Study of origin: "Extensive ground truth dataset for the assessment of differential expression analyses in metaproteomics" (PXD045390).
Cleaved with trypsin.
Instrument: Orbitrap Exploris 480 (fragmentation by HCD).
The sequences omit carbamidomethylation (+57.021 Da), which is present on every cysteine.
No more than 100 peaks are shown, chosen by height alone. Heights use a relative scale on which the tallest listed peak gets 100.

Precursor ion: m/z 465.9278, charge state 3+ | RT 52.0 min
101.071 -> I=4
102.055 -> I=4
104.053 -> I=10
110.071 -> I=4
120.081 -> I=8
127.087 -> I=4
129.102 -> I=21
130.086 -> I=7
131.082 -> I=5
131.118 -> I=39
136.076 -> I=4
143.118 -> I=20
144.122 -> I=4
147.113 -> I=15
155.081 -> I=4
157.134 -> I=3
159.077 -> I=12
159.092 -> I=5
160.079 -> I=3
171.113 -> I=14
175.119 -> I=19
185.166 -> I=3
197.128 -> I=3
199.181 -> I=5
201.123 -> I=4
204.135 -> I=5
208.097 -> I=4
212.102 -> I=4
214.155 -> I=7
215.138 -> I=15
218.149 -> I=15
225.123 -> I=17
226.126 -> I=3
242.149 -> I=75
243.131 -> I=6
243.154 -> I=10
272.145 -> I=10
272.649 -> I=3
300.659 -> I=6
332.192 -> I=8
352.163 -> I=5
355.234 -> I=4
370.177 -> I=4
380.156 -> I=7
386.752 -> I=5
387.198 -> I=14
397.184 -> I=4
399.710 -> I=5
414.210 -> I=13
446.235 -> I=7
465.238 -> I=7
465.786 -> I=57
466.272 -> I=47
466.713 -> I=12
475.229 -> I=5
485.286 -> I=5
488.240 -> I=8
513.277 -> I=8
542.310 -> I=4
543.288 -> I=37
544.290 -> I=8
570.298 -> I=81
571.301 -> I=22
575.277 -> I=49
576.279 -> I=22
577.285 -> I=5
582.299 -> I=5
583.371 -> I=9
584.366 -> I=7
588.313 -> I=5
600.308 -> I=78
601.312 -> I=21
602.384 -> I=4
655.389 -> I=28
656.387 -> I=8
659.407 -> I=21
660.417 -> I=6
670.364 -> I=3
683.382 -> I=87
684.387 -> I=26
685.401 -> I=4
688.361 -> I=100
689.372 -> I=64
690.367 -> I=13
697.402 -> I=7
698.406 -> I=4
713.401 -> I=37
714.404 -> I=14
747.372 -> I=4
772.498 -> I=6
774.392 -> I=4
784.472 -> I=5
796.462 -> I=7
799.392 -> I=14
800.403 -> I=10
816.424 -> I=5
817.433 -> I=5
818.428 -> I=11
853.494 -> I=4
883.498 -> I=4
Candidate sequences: {"RGEAVGLLGPNGAGK": "firm"}
Modified residues: none | Calculated mass: 1394.7630 Da | Bonds covered: 10 of 14 | Order not fixed by the main ion series: R1-A4, G12-A13
Assignments: 147.113 -> y1, 204.135 -> y2, 332.192 -> y4, 446.235 -> y5, 543.288 -> y6, 272.145 -> y6²⁺, 600.308 -> y7, 300.659 -> y7²⁺, 713.401 -> y8, 883.498 -> y10, 414.210 -> b4, 513.277 -> b5, 570.298 -> b6, 683.382 -> b7, 796.462 -> b8, 853.494 -> b9, 129.102 -> y1-H2O, 130.086 -> y1-NH3, 397.184 -> b4-NH3, 588.313 -> b13-NH3²⁺, 485.286 -> a5, 655.389 -> a7, 102.055 -> imm(E), 272.649 -> y6²⁺ M+1, 544.290 -> y6 M+1, 571.301 -> b6 M+1, 601.312 -> y7 M+1, 656.387 -> a7 M+1, 684.387 -> b7 M+1, 714.404 -> y8 M+1